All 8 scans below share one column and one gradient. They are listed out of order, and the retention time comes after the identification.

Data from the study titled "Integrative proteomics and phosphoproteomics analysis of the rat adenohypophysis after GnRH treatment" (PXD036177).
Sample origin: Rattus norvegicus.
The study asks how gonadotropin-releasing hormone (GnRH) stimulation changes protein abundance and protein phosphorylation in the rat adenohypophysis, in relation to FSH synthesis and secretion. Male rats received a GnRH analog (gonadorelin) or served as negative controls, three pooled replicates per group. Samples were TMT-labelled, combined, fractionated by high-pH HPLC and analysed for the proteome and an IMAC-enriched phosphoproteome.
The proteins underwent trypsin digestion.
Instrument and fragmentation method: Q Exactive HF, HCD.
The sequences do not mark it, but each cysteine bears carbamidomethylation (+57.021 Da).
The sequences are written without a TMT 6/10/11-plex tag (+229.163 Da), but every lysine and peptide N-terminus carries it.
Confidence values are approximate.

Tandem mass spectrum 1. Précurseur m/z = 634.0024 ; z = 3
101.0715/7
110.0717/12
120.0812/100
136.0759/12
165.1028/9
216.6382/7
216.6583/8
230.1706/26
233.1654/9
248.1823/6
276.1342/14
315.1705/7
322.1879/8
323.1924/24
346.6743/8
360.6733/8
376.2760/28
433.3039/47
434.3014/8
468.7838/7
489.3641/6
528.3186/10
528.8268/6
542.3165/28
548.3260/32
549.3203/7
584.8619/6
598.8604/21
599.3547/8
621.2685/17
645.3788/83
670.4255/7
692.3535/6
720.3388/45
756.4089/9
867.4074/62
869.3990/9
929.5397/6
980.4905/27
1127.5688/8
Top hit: ACCVFIFQPN[+0.9840]GK
Est. probability: 99%
Matched peaks:
101.0715/7 Q immonium
110.0717/12 unassigned
120.0812/100 F immonium
136.0759/12 unassigned
165.1028/9 unassigned
216.6382/7 unassigned
216.6583/8 unassigned
230.1706/26 whole tag
233.1654/9 unassigned
248.1823/6 unassigned
276.1342/14 internal FQ
315.1705/7 unassigned
322.1879/8 unassigned
323.1924/24 y4^2
346.6743/8 unassigned
360.6733/8 unassigned
376.2760/28 y1
433.3039/47 unassigned
434.3014/8 unassigned
468.7838/7 unassigned
489.3641/6 unassigned
528.3186/10 unassigned
528.8268/6 unassigned
542.3165/28 unassigned
548.3260/32 y3
549.3203/7 unassigned
584.8619/6 unassigned
598.8604/21 unassigned
599.3547/8 unassigned
621.2685/17 b3
645.3788/83 y4
670.4255/7 unassigned
692.3535/6 unassigned
720.3388/45 b4
756.4089/9 y5-17
867.4074/62 b5
869.3990/9 unassigned
929.5397/6 unassigned
980.4905/27 b6
1127.5688/8 b7
Recorded at 47.0 min

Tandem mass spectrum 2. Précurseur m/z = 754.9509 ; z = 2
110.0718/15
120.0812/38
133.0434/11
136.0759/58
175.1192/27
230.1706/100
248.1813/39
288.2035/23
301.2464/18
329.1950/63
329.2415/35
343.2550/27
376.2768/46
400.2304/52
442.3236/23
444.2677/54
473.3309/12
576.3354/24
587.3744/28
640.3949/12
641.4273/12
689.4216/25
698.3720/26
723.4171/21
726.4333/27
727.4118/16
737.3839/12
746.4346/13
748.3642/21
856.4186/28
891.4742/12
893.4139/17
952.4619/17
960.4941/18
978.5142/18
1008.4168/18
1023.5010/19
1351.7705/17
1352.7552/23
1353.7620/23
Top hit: VLMTTFPNK
Est. probability: 95%
Matched peaks:
110.0718/15 unassigned
120.0812/38 F immonium
133.0434/11 unassigned
136.0759/58 unassigned
175.1192/27 unassigned
230.1706/100 whole tag
248.1813/39 unassigned
288.2035/23 unassigned
301.2464/18 a1
329.1950/63 unassigned
329.2415/35 b1
343.2550/27 unassigned
376.2768/46 y1
400.2304/52 unassigned
442.3236/23 b2
444.2677/54 unassigned
473.3309/12 unassigned
576.3354/24 unassigned
587.3744/28 y3
640.3949/12 unassigned
641.4273/12 unassigned
689.4216/25 unassigned
698.3720/26 unassigned
723.4171/21 unassigned
726.4333/27 unassigned
727.4118/16 unassigned
737.3839/12 unassigned
746.4346/13 precursor-17^2
748.3642/21 unassigned
856.4186/28 unassigned
891.4742/12 unassigned
893.4139/17 unassigned
952.4619/17 unassigned
960.4941/18 unassigned
978.5142/18 unassigned
1008.4168/18 unassigned
1023.5010/19 unassigned
1351.7705/17 unassigned
1352.7552/23 unassigned
1353.7620/23 unassigned
Recorded at 45.5 min

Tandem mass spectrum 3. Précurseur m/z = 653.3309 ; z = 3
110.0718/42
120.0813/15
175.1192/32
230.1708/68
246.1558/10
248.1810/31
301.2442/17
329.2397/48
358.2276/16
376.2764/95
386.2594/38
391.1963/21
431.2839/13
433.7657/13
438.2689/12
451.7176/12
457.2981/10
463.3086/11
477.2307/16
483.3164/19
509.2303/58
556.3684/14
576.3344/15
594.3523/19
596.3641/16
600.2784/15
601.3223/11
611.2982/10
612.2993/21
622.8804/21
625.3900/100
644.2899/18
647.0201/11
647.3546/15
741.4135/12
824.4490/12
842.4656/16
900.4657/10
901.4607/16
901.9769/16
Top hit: AHTM[+15.9949]TDDVTFW[+31.9898]K
Est. probability: 90%
Matched peaks:
110.0718/42 H immonium
120.0813/15 F immonium
175.1192/32 unassigned
230.1708/68 whole tag
246.1558/10 unassigned
248.1810/31 unassigned
301.2442/17 unassigned
329.2397/48 unassigned
358.2276/16 unassigned
376.2764/95 y1
386.2594/38 unassigned
391.1963/21 unassigned
431.2839/13 unassigned
433.7657/13 unassigned
438.2689/12 b2
451.7176/12 b6^2
457.2981/10 unassigned
463.3086/11 unassigned
477.2307/16 unassigned
483.3164/19 unassigned
509.2303/58 b7^2
556.3684/14 unassigned
576.3344/15 y2-18
594.3523/19 y2
596.3641/16 unassigned
600.2784/15 b9-18^2
601.3223/11 unassigned
611.2982/10 unassigned
612.2993/21 unassigned
622.8804/21 unassigned
625.3900/100 unassigned
644.2899/18 unassigned
647.0201/11 unassigned
647.3546/15 unassigned
741.4135/12 y3
824.4490/12 y4-18
842.4656/16 y4
900.4657/10 unassigned
901.4607/16 unassigned
901.9769/16 unassigned
Recorded at 28.5 min

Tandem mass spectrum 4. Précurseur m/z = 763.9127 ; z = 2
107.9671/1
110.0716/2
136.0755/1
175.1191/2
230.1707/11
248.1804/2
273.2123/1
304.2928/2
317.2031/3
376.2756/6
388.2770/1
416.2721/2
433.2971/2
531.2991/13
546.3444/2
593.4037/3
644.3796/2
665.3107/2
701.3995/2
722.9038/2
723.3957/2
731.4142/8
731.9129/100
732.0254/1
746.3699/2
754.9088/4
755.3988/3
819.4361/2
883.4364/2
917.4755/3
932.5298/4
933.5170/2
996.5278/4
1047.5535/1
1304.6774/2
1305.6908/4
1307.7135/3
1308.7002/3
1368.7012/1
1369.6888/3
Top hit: SVDLGSESM[+15.9949]K
Est. probability: 99%
Matched peaks:
107.9671/1 unassigned
110.0716/2 unassigned
136.0755/1 unassigned
175.1191/2 unassigned
230.1707/11 whole tag
248.1804/2 unassigned
273.2123/1 unassigned
304.2928/2 unassigned
317.2031/3 b1
376.2756/6 y1
388.2770/1 a2
416.2721/2 b2
433.2971/2 unassigned
531.2991/13 b3
546.3444/2 y3-64
593.4037/3 unassigned
644.3796/2 b4
665.3107/2 unassigned
701.3995/2 b5
722.9038/2 unassigned
723.3957/2 unassigned
731.4142/8 unassigned
731.9129/100 precursor-64^2
732.0254/1 unassigned
746.3699/2 unassigned
754.9088/4 precursor-18^2
755.3988/3 precursor-17^2
819.4361/2 y6-64
883.4364/2 y6
917.4755/3 b7
932.5298/4 y7-64
933.5170/2 unassigned
996.5278/4 y7
1047.5535/1 y8-64
1304.6774/2 unassigned
1305.6908/4 unassigned
1307.7135/3 unassigned
1308.7002/3 unassigned
1368.7012/1 unassigned
1369.6888/3 unassigned
Recorded at 26.3 min

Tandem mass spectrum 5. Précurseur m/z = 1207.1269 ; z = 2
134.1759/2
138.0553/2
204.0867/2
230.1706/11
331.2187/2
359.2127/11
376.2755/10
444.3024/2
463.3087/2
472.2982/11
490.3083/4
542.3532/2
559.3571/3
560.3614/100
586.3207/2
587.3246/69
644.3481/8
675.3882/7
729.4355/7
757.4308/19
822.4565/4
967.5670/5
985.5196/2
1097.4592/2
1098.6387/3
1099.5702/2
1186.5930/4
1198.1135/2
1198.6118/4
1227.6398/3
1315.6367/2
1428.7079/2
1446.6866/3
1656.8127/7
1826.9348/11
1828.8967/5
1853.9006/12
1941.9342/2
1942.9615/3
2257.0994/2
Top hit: ELN[+0.9840]GLPIMESNYFDPSK
Est. probability: 99%
Matched peaks:
134.1759/2 unassigned
138.0553/2 unassigned
204.0867/2 unassigned
230.1706/11 whole tag
331.2187/2 a1
359.2127/11 b1
376.2755/10 y1
444.3024/2 a2
463.3087/2 y2
472.2982/11 b2
490.3083/4 unassigned
542.3532/2 y3-18
559.3571/3 unassigned
560.3614/100 y3
586.3207/2 unassigned
587.3246/69 b3
644.3481/8 b4
675.3882/7 y4
729.4355/7 a5
757.4308/19 b5
822.4565/4 y5
967.5670/5 b7
985.5196/2 y6
1097.4592/2 unassigned
1098.6387/3 unassigned
1099.5702/2 y7
1186.5930/4 y8
1198.1135/2 precursor-18^2
1198.6118/4 precursor-17^2
1227.6398/3 b9
1315.6367/2 y9
1428.7079/2 unassigned
1446.6866/3 y10
1656.8127/7 y12
1826.9348/11 y14
1828.8967/5 unassigned
1853.9006/12 b14
1941.9342/2 y15
1942.9615/3 unassigned
2257.0994/2 unassigned
Recorded at 50.0 min

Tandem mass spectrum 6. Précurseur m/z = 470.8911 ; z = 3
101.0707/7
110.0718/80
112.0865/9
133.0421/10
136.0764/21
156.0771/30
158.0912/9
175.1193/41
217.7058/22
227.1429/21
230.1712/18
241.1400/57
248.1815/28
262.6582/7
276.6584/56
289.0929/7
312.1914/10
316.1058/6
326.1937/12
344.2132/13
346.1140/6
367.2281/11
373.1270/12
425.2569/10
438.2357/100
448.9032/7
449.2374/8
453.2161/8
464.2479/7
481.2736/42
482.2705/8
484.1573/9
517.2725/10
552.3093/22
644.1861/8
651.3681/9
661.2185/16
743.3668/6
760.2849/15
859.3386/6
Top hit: NHAVVCQGCH
Est. probability: 99%
Matched peaks:
101.0707/7 Q immonium
110.0718/80 H immonium
112.0865/9 unassigned
133.0421/10 C(cam) immonium
136.0764/21 unassigned
156.0771/30 y1
158.0912/9 unassigned
175.1193/41 unassigned
217.7058/22 unassigned
227.1429/21 unassigned
230.1712/18 whole tag
241.1400/57 b2^2
248.1815/28 unassigned
262.6582/7 unassigned
276.6584/56 b3^2
289.0929/7 unassigned
312.1914/10 unassigned
316.1058/6 y2
326.1937/12 b4^2
344.2132/13 b1
346.1140/6 unassigned
367.2281/11 unassigned
373.1270/12 y3
425.2569/10 unassigned
438.2357/100 unassigned
448.9032/7 unassigned
449.2374/8 unassigned
453.2161/8 unassigned
464.2479/7 b2-17
481.2736/42 b2
482.2705/8 unassigned
484.1573/9 y4-17
517.2725/10 unassigned
552.3093/22 b3
644.1861/8 y5-17
651.3681/9 b4
661.2185/16 y5
743.3668/6 unassigned
760.2849/15 y6
859.3386/6 unassigned
Recorded at 8.1 min

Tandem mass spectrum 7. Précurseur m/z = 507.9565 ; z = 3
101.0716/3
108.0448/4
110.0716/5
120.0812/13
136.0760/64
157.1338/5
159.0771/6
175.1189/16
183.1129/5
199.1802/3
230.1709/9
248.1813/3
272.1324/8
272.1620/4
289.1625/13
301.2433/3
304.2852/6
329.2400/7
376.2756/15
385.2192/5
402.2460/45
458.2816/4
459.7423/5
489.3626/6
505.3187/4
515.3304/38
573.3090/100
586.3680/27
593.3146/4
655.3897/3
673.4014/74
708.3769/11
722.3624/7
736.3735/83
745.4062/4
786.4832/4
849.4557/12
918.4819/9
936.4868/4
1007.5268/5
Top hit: VEDYLSAILNR
Est. probability: 99%
Matched peaks:
101.0716/3 unassigned
108.0448/4 unassigned
110.0716/5 unassigned
120.0812/13 unassigned
136.0760/64 Y immonium
157.1338/5 unassigned
159.0771/6 internal SA
175.1189/16 y1
183.1129/5 unassigned
199.1802/3 unassigned
230.1709/9 whole tag
248.1813/3 unassigned
272.1324/8 y2-17
272.1620/4 internal LSA
289.1625/13 y2
301.2433/3 a1
304.2852/6 unassigned
329.2400/7 b1
376.2756/15 unassigned
385.2192/5 y3-17
402.2460/45 y3
458.2816/4 b2
459.7423/5 unassigned
489.3626/6 unassigned
505.3187/4 unassigned
515.3304/38 y4
573.3090/100 b3
586.3680/27 y5
593.3146/4 unassigned
655.3897/3 y6-18
673.4014/74 y6
708.3769/11 a4
722.3624/7 unassigned
736.3735/83 b4
745.4062/4 unassigned
786.4832/4 y7
849.4557/12 b5
918.4819/9 b6-18
936.4868/4 b6
1007.5268/5 b7
Recorded at 51.2 min

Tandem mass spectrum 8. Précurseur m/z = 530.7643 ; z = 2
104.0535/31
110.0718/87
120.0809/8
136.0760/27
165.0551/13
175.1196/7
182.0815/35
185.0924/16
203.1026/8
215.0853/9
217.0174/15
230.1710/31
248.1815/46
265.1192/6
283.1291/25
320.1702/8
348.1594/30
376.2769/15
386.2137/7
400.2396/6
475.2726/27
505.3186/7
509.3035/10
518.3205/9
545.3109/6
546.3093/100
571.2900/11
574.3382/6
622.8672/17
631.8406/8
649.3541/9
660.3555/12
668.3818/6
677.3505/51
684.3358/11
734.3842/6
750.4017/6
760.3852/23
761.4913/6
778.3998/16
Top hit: SSAAMTTY
Est. probability: 99%
Matched peaks:
104.0535/31 M immonium
110.0718/87 unassigned
120.0809/8 unassigned
136.0760/27 Y immonium
165.0551/13 unassigned
175.1196/7 unassigned
182.0815/35 y1
185.0924/16 internal TT-18
203.1026/8 internal TT
215.0853/9 unassigned
217.0174/15 unassigned
230.1710/31 whole tag
248.1815/46 unassigned
265.1192/6 y2-18
283.1291/25 y2
320.1702/8 unassigned
348.1594/30 unassigned
376.2769/15 unassigned
386.2137/7 unassigned
400.2396/6 unassigned
475.2726/27 b3
505.3186/7 unassigned
509.3035/10 unassigned
518.3205/9 unassigned
545.3109/6 unassigned
546.3093/100 b4
571.2900/11 unassigned
574.3382/6 unassigned
622.8672/17 unassigned
631.8406/8 unassigned
649.3541/9 a5
660.3555/12 unassigned
668.3818/6 unassigned
677.3505/51 b5
684.3358/11 unassigned
734.3842/6 unassigned
750.4017/6 a6
760.3852/23 b6-18
761.4913/6 unassigned
778.3998/16 b6
Recorded at 25.1 min